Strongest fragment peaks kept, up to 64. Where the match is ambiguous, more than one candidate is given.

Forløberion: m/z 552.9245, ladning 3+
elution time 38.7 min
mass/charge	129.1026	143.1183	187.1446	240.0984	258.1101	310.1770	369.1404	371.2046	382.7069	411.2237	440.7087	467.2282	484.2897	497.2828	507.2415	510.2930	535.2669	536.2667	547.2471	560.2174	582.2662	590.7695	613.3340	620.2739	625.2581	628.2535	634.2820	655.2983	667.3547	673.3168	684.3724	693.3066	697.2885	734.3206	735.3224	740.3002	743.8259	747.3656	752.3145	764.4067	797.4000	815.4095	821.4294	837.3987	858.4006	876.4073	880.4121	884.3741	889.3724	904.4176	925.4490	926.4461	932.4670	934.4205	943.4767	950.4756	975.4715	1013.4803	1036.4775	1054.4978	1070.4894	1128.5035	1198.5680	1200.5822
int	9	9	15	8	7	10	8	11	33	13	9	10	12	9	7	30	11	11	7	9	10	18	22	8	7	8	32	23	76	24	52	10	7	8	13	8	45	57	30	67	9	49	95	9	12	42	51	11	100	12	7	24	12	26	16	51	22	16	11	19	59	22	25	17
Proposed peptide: AQEQQ[+0.9840]QQMAELHSK, weak / AQ[+0.9840]EQQQQMAELHSK, very weak / AQEQ[+0.9840]QQQMAELHSK, very weak
The doubt is over which residue is modified.
Taxon: Homo sapiens | Precursor neutral mass: 1655.752 Da
What each peak is (best match): 684.3724 [y6]; 815.4095 [y7]; 926.4461 [y8-NH3]; 613.3340 [y5]; 1054.4978 [y9-NH3]; 1200.5822 [y10]; 943.4767 [y8]; 484.2897 [y4]; 536.2667 [y9++]; 371.2046 [y3]; 129.1026 [y1-H2O]; 797.4000 [y7-H2O]; 925.4490 [y8-H2O]; 547.2471 [prec-NH3+++]; 697.2885 [b6-NH3]

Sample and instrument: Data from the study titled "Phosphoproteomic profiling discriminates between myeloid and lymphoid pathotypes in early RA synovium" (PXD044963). The origin of the sample is Homo sapiens. Digestion of the proteins employed trypsin. MS used: Q Exactive.